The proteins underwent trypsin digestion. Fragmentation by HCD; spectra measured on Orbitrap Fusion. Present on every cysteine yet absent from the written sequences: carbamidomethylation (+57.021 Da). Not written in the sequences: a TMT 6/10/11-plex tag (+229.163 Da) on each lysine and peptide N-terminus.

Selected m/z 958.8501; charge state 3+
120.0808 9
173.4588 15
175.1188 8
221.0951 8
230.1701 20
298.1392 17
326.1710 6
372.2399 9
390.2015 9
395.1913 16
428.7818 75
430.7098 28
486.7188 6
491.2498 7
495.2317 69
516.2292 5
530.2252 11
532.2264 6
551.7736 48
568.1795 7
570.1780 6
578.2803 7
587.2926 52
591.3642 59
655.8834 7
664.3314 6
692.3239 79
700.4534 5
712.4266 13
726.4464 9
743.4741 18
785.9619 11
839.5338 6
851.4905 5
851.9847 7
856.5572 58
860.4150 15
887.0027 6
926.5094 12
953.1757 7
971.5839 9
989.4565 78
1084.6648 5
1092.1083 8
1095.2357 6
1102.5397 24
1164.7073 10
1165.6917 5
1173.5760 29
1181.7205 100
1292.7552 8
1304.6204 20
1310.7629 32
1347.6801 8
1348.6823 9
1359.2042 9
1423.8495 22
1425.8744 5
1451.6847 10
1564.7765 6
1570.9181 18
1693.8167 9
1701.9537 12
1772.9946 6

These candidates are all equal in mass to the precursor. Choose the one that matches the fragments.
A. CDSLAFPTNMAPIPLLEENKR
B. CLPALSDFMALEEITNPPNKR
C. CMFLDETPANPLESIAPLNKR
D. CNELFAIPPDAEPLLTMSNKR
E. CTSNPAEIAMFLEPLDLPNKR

E, which is CTSNPAEIAMFLEPLDLPNKR. The number of matched b and y ions is 2 for A, 4 for B, 4 for C, 2 for D and 31 for E.

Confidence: secure
Labelled peaks:
m/z 175.12: y1
m/z 743.47: y4
m/z 372.24: y4(2+)
m/z 856.56: y5
m/z 428.78: y5(2+)
m/z 971.58: y6
m/z 1084.66: y7
m/z 1181.72: y8
m/z 591.36: y8(2+)
m/z 1310.76: y9
m/z 655.88: y9(2+)
m/z 1423.85: y10
m/z 712.43: y10(2+)
m/z 1570.92: y11
m/z 785.96: y11(2+)
m/z 1701.95: y12
m/z 1772.99: y13
m/z 887.00: y13(2+)
m/z 1092.11: y17(2+)
m/z 390.20: b1
m/z 491.25: b2
m/z 578.28: b3
m/z 692.32: b4
m/z 860.42: b6
m/z 989.46: b7
m/z 1102.54: b8
m/z 1173.58: b9
m/z 1304.62: b10
m/z 1451.68: b11
m/z 1564.78: b12
m/z 1693.82: b13
m/z 726.45: y4-NH3
m/z 839.53: y5-NH3
m/z 1292.76: y9-H2O
m/z 664.33: a4
m/z 953.18: prec-NH3(3+)
m/z 298.14: internal PAE
m/z 326.17: internal PLD
m/z 120.08: imm(F)
m/z 230.17: cleaved tag